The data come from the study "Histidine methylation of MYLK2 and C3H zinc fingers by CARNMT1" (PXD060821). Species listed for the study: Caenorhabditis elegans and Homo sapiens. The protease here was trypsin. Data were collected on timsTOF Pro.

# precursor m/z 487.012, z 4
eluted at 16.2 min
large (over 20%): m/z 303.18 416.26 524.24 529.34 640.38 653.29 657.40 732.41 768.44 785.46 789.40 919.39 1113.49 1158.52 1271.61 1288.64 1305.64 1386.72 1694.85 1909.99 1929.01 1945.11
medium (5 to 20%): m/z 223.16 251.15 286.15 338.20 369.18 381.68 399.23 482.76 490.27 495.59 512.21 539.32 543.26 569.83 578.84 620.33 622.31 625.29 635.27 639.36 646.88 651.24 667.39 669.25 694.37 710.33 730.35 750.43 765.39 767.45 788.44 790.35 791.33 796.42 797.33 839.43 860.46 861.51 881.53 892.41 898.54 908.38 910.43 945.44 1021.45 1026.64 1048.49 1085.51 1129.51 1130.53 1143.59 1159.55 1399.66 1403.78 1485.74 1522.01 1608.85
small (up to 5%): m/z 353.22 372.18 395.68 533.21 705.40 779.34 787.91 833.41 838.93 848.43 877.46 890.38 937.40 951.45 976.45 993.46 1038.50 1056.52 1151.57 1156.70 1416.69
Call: HLSGEEHEKLQQLLQR, probability 0.99
Molecular formula: C83H137N27O27
Matched intensity: 45%
Backbone bonds with an ion: 11 of 15
Organism: Homo sapiens
Neutral mass: 1944.019 Da
Annotated peaks: 223.16: a2+ | 251.15: b2+ | 286.15: y2-NH3+ | 303.18: y2+ | 395.68: b7++ | 399.23: y3-NH3+ | 416.26: y3+ | 482.76: prec-NH3++++ | 524.24: b5+ | 529.34: y4+ | 569.83: y9-NH3++ | 625.29: a6+ | 635.27: b6-H2O+ | 640.38: y5-NH3+ | 646.88: y10++ | 653.29: b6+ | 657.40: y5+ | 765.39: b13++ | 768.44: y6-NH3+ | 785.46: y6+ | 790.35: b7+ | 838.93: y14-H2O++ | 839.43: y14-NH3++ | 877.46: b15-NH3++ | 881.53: y7-NH3+ | 898.54: y7+ | 919.39: b8+ | 1026.64: y8+ | 1271.61: b11-NH3+ | 1288.64: b11+ | 1399.66: b12-NH3+ | 1403.78: y11-H2O+ | 1416.69: b12+